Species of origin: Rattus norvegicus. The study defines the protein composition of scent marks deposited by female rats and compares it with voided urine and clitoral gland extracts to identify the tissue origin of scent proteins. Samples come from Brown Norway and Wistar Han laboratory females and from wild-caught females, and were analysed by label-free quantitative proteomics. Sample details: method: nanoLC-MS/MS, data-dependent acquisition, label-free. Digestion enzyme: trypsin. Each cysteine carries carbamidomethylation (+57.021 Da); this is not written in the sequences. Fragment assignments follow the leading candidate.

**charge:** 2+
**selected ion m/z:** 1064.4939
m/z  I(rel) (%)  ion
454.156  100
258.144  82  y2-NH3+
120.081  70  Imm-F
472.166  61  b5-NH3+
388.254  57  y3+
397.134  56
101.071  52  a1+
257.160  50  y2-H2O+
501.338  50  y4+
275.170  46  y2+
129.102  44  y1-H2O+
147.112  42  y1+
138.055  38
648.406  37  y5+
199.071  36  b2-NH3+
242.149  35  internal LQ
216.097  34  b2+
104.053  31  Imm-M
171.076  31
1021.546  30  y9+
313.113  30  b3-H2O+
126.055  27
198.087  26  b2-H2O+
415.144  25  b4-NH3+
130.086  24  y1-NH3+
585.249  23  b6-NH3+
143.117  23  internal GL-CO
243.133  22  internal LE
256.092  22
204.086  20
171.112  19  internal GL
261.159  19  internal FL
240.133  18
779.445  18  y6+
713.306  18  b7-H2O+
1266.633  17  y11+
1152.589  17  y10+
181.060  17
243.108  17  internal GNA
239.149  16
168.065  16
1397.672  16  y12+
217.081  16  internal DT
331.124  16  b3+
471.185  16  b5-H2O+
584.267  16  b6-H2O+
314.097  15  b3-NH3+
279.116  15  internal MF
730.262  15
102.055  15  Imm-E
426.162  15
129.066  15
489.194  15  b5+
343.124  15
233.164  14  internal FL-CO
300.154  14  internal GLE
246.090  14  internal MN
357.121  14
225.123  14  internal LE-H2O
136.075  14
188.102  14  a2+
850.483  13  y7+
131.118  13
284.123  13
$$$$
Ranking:
1) QSDTGLEMNMGNAMFLLQK (confidence 99%)
Molecular formula: C89H146N24O30S3
Calculated monoisotopic mass: 2126.9799 Da
Mass error: -3.1 ppm
Matched intensity: 73%
Bonds covered: 14 of 18
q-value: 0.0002
Protein: Corticosteroid-binding globulin (Serpina6, P31211)
Residues: 110-128
Taxon: Rattus norvegicus
Observed mass: 2126.973 Da
Order not fixed by the main ion series: Q1-S2, T4-G5, L6-E7, G11-N12